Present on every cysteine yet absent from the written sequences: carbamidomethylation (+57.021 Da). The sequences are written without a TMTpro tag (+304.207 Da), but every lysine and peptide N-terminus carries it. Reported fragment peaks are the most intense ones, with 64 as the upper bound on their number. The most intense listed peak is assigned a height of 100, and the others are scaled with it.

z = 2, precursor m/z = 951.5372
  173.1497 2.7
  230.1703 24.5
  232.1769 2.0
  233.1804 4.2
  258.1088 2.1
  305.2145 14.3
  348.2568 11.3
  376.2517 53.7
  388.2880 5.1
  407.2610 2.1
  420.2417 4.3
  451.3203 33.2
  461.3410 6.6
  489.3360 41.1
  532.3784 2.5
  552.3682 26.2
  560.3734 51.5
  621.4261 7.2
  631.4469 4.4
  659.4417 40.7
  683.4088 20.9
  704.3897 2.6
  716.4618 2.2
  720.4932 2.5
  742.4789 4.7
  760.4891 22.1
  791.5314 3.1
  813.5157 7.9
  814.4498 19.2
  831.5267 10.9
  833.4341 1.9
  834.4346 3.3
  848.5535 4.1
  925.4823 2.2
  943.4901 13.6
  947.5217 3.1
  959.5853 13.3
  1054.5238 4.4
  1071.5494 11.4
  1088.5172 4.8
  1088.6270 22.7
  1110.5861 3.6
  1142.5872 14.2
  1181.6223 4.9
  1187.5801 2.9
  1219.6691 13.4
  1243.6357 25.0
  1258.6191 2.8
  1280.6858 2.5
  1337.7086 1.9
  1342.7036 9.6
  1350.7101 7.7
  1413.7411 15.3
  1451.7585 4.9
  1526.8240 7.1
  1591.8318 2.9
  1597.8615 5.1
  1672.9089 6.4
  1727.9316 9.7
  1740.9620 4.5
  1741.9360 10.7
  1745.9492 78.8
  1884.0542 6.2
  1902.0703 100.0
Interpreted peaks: y1 +K 451.3203, y2 +T 552.3682, y3 +M 683.4088, y4 +M 814.4498, y5 +E 943.4901, y6 +Q 1071.5494, y7 +A 1142.5872, y8 +T 1243.6357, y9 +V 1342.7036, y10 +A 1413.7411, y11 +I 1526.8240, b1 +A 376.2517, b2 +I 489.3360, b3 +A 560.3734, b4 +V 659.4417, b5 +T 760.4891, b6 +A 831.5267, b7 +Q 959.5853, b8 +E 1088.6270, b9 +M 1219.6691, b10 +M 1350.7101, b11 +T 1451.7585, y5-H2O 925.4823, y6-NH3 1054.5238, b5-H2O 742.4789, b6-H2O 813.5157, a1 348.2568, a2 461.3410, a3 532.3784, a4 631.4469, parent 1902.0703, internal-QE 258.1088, intact tag 305.2145
Assignment: AIAVTAQEMMTK
Probability: 0.99
Modified residues: only the fixed ones | Molecular formula: C70[13C]14H146N16[15N]4O24S2 | Calculated mass: 1901.0611 Da | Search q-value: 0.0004 | Protein match: Talin-2 isoform X1 (TLN2, A0A9F2NHH7) | Location: 1864-1875 | Precursor neutral mass: 1901.060 Da | Order not shown by the fragments: none

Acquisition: The biological material was derived from Python bivittatus. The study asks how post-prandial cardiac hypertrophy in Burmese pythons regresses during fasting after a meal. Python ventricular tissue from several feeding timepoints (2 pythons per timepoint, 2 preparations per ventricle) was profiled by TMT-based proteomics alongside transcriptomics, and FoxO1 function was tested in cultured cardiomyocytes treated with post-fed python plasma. Digestion protease: trypsin. Acquisition instrument: Q Exactive HF-X. The peak lists were processed by MaxQuant, which moves fragments of known charge to their 1+ m/z.